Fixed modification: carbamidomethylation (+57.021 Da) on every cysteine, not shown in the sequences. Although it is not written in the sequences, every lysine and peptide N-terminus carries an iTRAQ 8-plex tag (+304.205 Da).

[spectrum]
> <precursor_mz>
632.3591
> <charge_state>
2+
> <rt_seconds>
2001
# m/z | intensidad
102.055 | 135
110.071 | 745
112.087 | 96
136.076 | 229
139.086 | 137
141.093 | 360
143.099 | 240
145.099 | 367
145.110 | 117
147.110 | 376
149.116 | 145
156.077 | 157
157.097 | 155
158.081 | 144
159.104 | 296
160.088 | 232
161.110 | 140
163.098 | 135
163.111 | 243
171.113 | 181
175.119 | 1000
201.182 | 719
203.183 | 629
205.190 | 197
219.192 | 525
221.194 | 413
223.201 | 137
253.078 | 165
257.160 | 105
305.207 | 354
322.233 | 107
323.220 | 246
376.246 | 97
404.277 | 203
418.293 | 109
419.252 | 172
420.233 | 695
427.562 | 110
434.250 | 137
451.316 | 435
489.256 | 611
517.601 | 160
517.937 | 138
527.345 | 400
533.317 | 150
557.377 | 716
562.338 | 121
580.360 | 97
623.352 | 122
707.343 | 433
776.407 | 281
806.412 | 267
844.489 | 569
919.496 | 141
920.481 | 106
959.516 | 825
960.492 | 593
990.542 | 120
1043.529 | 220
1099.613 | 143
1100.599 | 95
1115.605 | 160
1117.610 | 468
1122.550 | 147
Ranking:
#1 DTADVLAVR (0.99)
Modifications: only the fixed ones
Formula: C47[13C]7H94N15[15N]O18
Calculated mass: 1262.7137 Da
Error: -8.0 ppm
Bonds covered: 6 of 8
Source protein: glutamate carboxypeptidase II (C7M84_003149, A0A423TNU3)
Organism: Penaeus vannamei
Precursor neutral mass: 1262.704 Da
Stretches of unproven order: T2-D4
Fragment matches: 175.119: y1; 557.377: y5; 420.233: b1; 844.489: y8; 707.343: b4; 806.412: b5; 919.496: b6; 623.352: parent-H2O++; 990.542: b7; 257.160: y2-NH3; 112.087: imm R-NH3

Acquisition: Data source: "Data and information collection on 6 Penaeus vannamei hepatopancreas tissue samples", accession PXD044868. The sample was obtained from Penaeus vannamei. The proteins were cleaved with trypsin. The spectra were recorded on Q Exactive HF.